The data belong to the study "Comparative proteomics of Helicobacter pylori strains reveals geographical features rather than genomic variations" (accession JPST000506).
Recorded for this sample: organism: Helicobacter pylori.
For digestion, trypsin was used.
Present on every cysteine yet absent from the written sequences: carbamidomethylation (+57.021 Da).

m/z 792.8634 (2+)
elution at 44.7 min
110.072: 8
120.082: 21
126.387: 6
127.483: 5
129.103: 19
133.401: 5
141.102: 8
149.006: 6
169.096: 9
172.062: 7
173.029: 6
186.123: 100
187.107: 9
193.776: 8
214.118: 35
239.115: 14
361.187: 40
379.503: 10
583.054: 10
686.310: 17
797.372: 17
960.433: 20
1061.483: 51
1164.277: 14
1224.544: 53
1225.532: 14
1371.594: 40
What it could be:
#1 NVFYTYNNHQER | 90%
Formula: C70H97N21O22; Calculated mass: 1583.7117 Da
Assignments: 110.072 imm. H; 120.082 imm. F; 186.123 a2; 214.118 b2; 361.187 b3; 686.310 y10 2+; 797.372 y6; 960.433 y7; 1061.483 y8; 1224.544 y9; 1371.594 y10